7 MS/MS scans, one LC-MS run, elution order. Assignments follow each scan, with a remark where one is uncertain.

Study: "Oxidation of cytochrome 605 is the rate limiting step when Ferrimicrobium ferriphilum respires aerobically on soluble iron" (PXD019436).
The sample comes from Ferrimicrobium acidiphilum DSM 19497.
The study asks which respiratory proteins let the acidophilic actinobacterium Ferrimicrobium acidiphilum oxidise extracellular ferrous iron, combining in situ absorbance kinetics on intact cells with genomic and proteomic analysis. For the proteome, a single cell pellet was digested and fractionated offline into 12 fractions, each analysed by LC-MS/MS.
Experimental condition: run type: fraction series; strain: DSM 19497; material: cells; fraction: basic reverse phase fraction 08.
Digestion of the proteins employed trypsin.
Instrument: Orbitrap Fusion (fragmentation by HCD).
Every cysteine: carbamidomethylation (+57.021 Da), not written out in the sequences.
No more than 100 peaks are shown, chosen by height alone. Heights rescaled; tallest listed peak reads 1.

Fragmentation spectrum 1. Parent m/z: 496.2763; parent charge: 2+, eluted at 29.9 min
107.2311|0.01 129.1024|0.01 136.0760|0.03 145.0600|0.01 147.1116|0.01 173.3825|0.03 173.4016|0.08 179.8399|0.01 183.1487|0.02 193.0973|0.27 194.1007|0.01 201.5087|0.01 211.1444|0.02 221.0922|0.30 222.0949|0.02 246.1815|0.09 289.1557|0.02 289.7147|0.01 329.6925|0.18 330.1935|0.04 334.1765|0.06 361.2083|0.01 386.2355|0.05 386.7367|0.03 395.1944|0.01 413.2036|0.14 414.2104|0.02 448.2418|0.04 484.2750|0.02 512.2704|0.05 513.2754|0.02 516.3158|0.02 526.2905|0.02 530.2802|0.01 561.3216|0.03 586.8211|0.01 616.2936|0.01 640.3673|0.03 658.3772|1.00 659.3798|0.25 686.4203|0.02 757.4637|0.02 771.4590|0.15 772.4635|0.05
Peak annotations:
y1 147.1116
y2 246.1815
y3 361.2083
y4 448.2418
y5 561.3216
y6 658.3772
y6++ 329.6925
y7 771.4590
y7++ 386.2355
b2 221.0922
b3 334.1765
y1-H2O 129.1024
y6-H2O 640.3673
a2 193.0973
internal LP-CO 183.1487
internal LP 211.1444
internal PLSD 413.2036
internal PLSDV 512.2704
immonium Y 136.0760
a2 M+1 194.1007
b2 M+1 222.0949
y6++ M+1 330.1935
y7++ M+1 386.7367
internal PLSD M+1 414.2104
internal PLSDV M+1 513.2754
y6 M+1 659.3798
y7 M+1 772.4635
Possible sequences:
#1 GYLPLSDVK (secure)
Mods: none | Formula: C46H74N10O14 | Intensity explained: 90% | Order not shown by the fragments: G1-Y2

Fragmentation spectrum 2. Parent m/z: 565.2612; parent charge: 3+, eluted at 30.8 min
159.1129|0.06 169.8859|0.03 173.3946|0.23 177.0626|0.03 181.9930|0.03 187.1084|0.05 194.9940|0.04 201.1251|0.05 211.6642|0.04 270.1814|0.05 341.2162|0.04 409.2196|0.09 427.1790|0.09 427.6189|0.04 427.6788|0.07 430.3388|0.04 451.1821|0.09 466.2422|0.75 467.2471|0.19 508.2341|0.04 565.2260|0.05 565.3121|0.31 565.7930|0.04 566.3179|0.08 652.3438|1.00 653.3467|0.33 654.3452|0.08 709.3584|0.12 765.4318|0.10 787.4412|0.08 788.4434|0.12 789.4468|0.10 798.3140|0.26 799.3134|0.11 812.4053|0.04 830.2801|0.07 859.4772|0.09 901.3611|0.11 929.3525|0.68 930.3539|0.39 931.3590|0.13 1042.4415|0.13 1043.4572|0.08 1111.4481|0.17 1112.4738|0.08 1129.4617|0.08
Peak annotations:
y3 409.2196
y4 466.2422
y6 652.3438
y7 765.4318
b7 798.3140
b8 929.3525
b9 1042.4415
b10 1129.4617
b10-H2O 1111.4481
a2 201.1251
a8 901.3611
internal SV-CO 159.1129
internal SV 187.1084
y4 M+1 467.2471
y6 M+1 653.3467
y6 M+2 654.3452
b7 M+1 799.3134
b8 M+1 930.3539
b8 M+2 931.3590
Possible sequences:
#1 VEMHGEDMISVGSFR (probable)
Mods: none | Formula: C71H112N20O24S2 | Intensity explained: 69% | Order not shown by the fragments: V1-D7, S13-R15

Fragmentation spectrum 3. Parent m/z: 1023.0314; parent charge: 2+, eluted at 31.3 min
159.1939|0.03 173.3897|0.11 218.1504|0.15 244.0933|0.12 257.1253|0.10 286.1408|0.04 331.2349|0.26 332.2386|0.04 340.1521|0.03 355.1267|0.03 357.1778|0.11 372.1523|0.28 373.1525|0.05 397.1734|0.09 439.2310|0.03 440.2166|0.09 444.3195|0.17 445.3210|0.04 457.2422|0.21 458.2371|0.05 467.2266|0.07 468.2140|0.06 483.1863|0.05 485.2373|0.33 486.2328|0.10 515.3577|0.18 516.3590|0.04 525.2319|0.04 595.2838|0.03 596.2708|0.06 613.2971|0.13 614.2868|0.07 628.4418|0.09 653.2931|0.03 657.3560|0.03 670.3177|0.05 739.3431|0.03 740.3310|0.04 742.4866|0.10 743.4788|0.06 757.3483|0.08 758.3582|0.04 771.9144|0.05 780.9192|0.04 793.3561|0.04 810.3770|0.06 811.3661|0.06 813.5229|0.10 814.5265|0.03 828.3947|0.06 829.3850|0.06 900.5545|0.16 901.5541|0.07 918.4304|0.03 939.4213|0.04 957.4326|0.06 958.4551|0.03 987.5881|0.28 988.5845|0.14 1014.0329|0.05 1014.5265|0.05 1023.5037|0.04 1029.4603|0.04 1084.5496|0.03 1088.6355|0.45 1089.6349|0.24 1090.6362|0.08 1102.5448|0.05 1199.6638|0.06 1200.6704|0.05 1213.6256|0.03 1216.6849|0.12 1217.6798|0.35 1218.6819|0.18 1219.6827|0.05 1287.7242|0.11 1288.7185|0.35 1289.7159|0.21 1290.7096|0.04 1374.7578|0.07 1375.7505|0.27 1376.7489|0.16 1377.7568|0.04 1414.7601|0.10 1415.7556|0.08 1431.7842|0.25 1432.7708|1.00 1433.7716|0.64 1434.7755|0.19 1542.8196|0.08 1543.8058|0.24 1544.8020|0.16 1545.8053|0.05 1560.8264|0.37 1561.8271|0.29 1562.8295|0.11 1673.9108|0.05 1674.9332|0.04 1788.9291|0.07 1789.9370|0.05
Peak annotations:
y2 218.1504
y3 331.2349
y4 444.3195
y5 515.3577
y6 628.4418
y7 742.4866
y8 813.5229
y9 900.5545
y10 987.5881
y11 1088.6355
y12 1217.6798
y13 1288.7185
y14 1375.7505
y15 1432.7708
y16 1560.8264
y16++ 780.9192
y17 1673.9108
y18 1788.9291
b3 257.1253
b4 372.1523
b5 485.2373
b6 613.2971
b7 670.3177
b8 757.3483
b9 828.3947
b10 957.4326
y12-H2O 1199.6638
y15-H2O 1414.7601
y16-H2O 1542.8196
y16-NH3 1543.8058
y16-H2O++ 771.9144
b4-NH3 355.1267
b5-H2O 467.2266
b5-NH3 468.2140
b6-H2O 595.2838
b6-NH3 596.2708
b7-NH3 653.2931
b8-H2O 739.3431
b8-NH3 740.3310
b9-H2O 810.3770
b9-NH3 811.3661
b10-H2O 939.4213
a5 457.2422
precursor-H2O++ 1014.0329
internal QD 244.0933
internal QDL 357.1778
y3 M+1 332.2386
b4 M+1 373.1525
y4 M+1 445.3210
y5 M+1 516.3590
b8 M+1 758.3582
y8 M+1 814.5265
y9 M+1 901.5541
y10 M+1 988.5845
precursor-H2O++ M+1 1014.5265
y11 M+1 1089.6349
y11 M+2 1090.6362
y12-H2O M+1 1200.6704
y12 M+1 1218.6819
y12 M+2 1219.6827
y13 M+1 1289.7159
y13 M+2 1290.7096
y14 M+1 1376.7489
y14 M+2 1377.7568
y15-H2O M+1 1415.7556
y15 M+1 1433.7716
y15 M+2 1434.7755
y16-NH3 M+1 1544.8020
y16-NH3 M+2 1545.8053
y16 M+1 1561.8271
y16 M+2 1562.8295
y18 M+1 1789.9370
Possible sequences:
#1 GAQDLQGSAQ[+0.9840]TSSANLAIIAK (secure)
Mods: deamidation on Q10 | Formula: C85H145N25O33 | Intensity explained: 85% | Order not shown by the fragments: G1-Q3, A20-K21

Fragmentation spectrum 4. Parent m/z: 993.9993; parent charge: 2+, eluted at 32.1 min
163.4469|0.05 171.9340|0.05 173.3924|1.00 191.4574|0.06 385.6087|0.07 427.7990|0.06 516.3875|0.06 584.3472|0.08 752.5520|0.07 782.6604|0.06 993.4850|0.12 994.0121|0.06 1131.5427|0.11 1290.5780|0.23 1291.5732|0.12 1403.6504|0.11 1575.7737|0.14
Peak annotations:
y12 1290.5780
y13 1403.6504
y15 1575.7737
b7 584.3472
y12 M+1 1291.5732
Possible sequences:
#1 IAAGVTAICGDENDGALIAR (uncertain)

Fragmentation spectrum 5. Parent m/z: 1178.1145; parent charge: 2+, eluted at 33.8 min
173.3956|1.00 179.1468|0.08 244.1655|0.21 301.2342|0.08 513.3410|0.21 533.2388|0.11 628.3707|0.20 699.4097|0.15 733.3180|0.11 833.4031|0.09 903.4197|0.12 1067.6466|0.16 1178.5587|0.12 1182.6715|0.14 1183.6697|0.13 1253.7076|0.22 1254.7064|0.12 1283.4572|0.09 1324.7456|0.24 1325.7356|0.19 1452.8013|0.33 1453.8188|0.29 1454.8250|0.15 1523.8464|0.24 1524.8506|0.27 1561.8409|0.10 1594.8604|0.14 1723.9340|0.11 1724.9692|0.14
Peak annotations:
y2 244.1655
y5 513.3410
y6 628.3707
y7 699.4097
y11 1067.6466
y12 1182.6715
y13 1253.7076
y14 1324.7456
y16 1452.8013
y17 1523.8464
y18 1594.8604
y19 1723.9340
b10 903.4197
y12 M+1 1183.6697
y13 M+1 1254.7064
y17 M+1 1524.8506
Possible sequences:
#1 VVGSM[+15.9949]AAEAAGAAAN[+0.9840]GLVVAN[+0.9840]GVIPK (probable)
Mods: oxidation on M5, deamidation on N15 and deamidation on N21 | Formula: C101H171N27O35S | Intensity explained: 54% | Order not shown by the fragments: V1-A7, G11-A12, G16-V19, G22-I24, P25-K26

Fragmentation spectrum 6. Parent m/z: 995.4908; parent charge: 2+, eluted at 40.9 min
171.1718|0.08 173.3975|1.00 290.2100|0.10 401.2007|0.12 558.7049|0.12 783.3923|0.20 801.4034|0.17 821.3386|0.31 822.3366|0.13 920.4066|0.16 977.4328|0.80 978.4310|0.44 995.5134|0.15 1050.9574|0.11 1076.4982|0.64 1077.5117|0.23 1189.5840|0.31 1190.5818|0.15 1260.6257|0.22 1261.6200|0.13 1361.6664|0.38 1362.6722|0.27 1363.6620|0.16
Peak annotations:
y9 821.3386
y10 920.4066
y11 977.4328
y12 1076.4982
y13 1189.5840
y14 1260.6257
y15 1361.6664
b4 401.2007
b8 801.4034
b8-H2O 783.3923
y9 M+1 822.3366
y11 M+1 978.4310
y13 M+1 1190.5818
y14 M+1 1261.6200
y15 M+1 1362.6722
Possible sequences:
#1 TIADEVTAIVGVADN[+0.9840]GGSSGR (favoured)

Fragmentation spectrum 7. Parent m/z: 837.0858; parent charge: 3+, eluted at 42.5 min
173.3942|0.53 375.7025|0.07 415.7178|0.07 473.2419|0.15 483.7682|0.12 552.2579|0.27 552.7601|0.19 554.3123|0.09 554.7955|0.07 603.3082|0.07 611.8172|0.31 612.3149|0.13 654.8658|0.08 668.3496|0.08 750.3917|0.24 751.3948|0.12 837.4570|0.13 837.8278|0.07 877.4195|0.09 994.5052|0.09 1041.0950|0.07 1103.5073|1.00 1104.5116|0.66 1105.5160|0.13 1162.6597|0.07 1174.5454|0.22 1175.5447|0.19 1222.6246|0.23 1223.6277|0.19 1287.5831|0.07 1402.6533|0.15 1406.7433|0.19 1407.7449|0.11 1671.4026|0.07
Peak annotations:
y6 877.4195
y8 1103.5073
y8++ 552.2579
y9 1174.5454
y11 1402.6533
b7 750.3917
b7++ 375.7025
b9 994.5052
b11 1222.6246
b11++ 611.8172
b12++ 668.3496
b13 1406.7433
b8-NH3++ 415.7178
b11-NH3++ 603.3082
internal PFLD 473.2419
y8++ M+1 552.7601
b11++ M+1 612.3149
b7 M+1 751.3948
y8 M+1 1104.5116
y8 M+2 1105.5160
y9 M+1 1175.5447
b11 M+1 1223.6277
b13 M+1 1407.7449
Possible sequences:
#1 LHGVTQNPFLDLAPETW[+31.9898]YFTK (outside chance)